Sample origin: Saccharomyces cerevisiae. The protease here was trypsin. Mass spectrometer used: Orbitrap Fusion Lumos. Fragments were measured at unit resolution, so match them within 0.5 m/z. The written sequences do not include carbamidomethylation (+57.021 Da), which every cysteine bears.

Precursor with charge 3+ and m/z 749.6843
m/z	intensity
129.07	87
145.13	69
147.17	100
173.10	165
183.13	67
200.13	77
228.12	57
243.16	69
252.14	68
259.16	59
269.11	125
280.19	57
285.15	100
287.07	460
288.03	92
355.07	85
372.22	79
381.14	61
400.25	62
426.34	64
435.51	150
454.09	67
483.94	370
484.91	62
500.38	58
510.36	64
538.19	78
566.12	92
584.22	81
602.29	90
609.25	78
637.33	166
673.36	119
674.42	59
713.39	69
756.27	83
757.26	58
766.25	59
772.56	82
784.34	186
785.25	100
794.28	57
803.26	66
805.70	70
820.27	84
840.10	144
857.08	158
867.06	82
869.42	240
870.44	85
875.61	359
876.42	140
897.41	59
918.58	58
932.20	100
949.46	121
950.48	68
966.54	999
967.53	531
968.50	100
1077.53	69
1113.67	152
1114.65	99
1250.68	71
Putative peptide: DGNLAS(ph)SNSAHFPPVANQNVK (0.50); alternatively DGNLASS(ph)NSAHFPPVANQNVK (0.25); alternatively DGNLASSNS(ph)AHFPPVANQNVK (0.20)
The fragments leave the site open.
Species: Saccharomyces cerevisiae; Observed mass: 2246.031 Da
Matched peaks for the leading candidate:
ion	m/z
y1-H2O	129.07
a2	145.13
y1	147.17
b2	173.10
y2-H2O	228.12
a3	259.16
b3-H2O	269.11
b3	287.07
a4	372.22
b4	400.25
y8^2+	435.51
y9^2+	483.94
y5-H2O or y17-H3PO4^3+	584.22
y5	602.29
y6	673.36
y6 M+1	674.42
y7	772.56
y15^2+	805.70
y16-H3PO4^2+	840.10
y8	869.42
y8 M+1	870.44
y17-H3PO4^2+	875.61
y18-H3PO4^2+	932.20
y9-NH3	949.46
y9-NH3 M+1	950.48
y9	966.54
y9 M+1	967.53
y10	1113.67
y10 M+1	1114.65
y11	1250.68